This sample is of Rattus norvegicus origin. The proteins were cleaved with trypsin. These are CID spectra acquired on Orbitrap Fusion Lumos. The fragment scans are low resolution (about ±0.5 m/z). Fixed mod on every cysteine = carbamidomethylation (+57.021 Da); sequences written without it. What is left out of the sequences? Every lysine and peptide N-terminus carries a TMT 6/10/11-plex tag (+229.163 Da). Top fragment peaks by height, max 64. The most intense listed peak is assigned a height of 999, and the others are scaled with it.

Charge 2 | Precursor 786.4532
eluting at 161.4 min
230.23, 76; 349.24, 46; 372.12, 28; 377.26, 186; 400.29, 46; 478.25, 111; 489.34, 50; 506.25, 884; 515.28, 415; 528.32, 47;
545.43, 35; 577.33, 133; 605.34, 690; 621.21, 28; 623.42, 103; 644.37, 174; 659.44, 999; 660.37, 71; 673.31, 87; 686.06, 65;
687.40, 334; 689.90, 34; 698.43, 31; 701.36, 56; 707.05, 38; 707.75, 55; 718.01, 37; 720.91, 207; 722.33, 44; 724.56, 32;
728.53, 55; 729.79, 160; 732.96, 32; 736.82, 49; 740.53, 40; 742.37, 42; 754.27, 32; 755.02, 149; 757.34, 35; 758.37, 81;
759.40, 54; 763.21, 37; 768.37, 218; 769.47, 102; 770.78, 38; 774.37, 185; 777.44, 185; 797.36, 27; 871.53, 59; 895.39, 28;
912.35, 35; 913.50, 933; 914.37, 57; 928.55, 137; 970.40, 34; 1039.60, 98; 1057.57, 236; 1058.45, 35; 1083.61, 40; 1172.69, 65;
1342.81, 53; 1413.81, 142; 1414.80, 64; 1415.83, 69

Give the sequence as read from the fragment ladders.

Precursor at m/z 786.4532 and 2+, hence neutral mass 1570.892 Da.

y series, reading in from the C-terminus, initial value water plus a proton (19.018):
y2 489.34: +470.32 = a gap (could be K(+229.16) + L/I, in either order)
y4 659.44: +170.10 = a gap (could be A + V, or G + L/I, in either order)
y5 774.37: +114.93 = D
y6 871.53: +97.16 = P
y7 928.55: +57.02 = G
y8 1057.57: +129.02 = E
y9 1172.69: +115.12 = D
Remainder from the last y ion to MH+: 399.21 = a gap (could be A + V, or G + L/I, after taking off the terminal +229.16, in either order)

b ladder as read from the N-terminus, with a proton (1.007) as the base:
b2 400.29: +399.28 = a gap (could be A + V, or G + L/I, after taking off the terminal +229.16, in either order)
b3 515.28: +114.99 = D
b4 644.37: +129.09 = E
b5 701.36: +56.99 = G
b7 913.50: +212.14 = a gap (could be D + P, or L/I + V, in either order)
b8 970.40: +56.90 = G
b9 1083.61: +113.21 = L/I
Remaining mass between the last b ion and MH+ - H2O: 470.28 = a gap (could be K(+229.16) + L/I, in either order)

Putting the steps together: [gap 399.28]DEGPDGL[gap 470.32]. This is not a full sequence. L is written for L/I.

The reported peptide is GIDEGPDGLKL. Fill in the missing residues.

The gap of 399.28 is [+229.1629]-GI, calculated 399.268.
The gap of 470.32 is K[+229.1629]L, calculated 470.342.
Total: 1570.897 Da calculated, 1570.892 Da from the precursor.

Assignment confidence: 99%
Matched peaks: 489.34 = y2 | 659.44 = y4 | 774.37 = y5 | 871.53 = y6 | 928.55 = y7 | 1057.57 = y8 | 1172.69 = y9 | 400.29 = b2 | 515.28 = b3 | 644.37 = b4 | 701.36 = b5 | 913.50 = b7 | 970.40 = b8 | 1083.61 = b9 | 720.91 = b10(2+) | 1039.60 = y8-18 | 895.39 = b7-18 | 673.31 = a5 | 777.44 = precursor-18(2+) | 660.37 = y4 13C | 914.37 = b7 13C | 1058.45 = y8 13C